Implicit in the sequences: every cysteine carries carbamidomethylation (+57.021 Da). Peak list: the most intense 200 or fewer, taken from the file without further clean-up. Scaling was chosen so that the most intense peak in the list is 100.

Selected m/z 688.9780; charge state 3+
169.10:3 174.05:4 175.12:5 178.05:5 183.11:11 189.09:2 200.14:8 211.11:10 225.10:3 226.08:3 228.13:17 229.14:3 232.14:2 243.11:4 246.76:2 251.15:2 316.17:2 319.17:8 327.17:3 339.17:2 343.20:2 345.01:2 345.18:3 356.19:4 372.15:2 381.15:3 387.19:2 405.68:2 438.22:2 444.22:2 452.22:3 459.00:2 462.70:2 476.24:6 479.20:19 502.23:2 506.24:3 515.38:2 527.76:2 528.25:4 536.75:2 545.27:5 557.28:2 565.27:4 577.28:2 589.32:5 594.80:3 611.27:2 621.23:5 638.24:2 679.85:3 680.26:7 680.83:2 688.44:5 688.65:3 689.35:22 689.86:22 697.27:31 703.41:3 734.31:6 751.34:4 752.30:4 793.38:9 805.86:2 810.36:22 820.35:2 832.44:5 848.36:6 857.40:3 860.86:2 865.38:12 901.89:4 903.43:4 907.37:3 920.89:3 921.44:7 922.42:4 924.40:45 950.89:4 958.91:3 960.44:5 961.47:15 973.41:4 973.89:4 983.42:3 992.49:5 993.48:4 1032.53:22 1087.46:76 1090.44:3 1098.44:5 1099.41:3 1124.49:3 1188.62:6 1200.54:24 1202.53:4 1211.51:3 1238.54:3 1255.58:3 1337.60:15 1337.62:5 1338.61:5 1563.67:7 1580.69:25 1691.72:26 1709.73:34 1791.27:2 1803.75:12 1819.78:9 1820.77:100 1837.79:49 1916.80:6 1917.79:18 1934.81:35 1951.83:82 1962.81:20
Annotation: 175.12: y1 | 232.14: y2 | 319.17: y3 | 479.20: y4 | 697.27: y5 | 810.36: y6 | 405.68: y6^2+ | 924.40: y7 | 462.70: y7^2+ | 1087.46: y8 | 1200.54: y9 | 1337.60: y10 | 1580.69: y12 | 1709.73: y13 | 1837.79: y14 | 1951.83: y15 | 228.13: b2 | 356.19: b3 | 865.38: b7 | 1255.58: b10 | 907.37: y7-NH3 | 1563.67: y12-NH3 | 1691.72: y13-H2O | 1819.78: y14-H2O | 1820.77: y14-NH3 | 1934.81: y15-NH3 | 211.11: b2-NH3 | 339.17: b3-NH3 | 848.36: b7-NH3 | 960.44: b8-H2O | 1124.49: b9-NH3 | 1238.54: b10-NH3 | 200.14: a2 | 243.11: NQ internal | 251.15: HI internal | 372.15: NQE internal | 381.15: NEH internal | 229.14: b2 isotope | 1338.61: y10 isotope
Proposed peptides:
1. LNQENEHIYNLW[Dioxidation]CSGR | 90%
Modified residues: dioxidation on W12
Elemental formula: C87H129N27O30S
Calculated monoisotopic mass: 2063.9119 Da
Precursor mass error: +0.1 ppm
Backbone bonds with an ion: 14 of 15
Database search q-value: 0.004
Organism: Mus musculus
Neutral mass: 2063.912 Da
Order not shown by the fragments: N5-E6

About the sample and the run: This one is from Mus musculus. enzyme=trypsin. The peptides were measured on Orbitrap Fusion Lumos. Note that fragments of known charge are reported as if singly charged.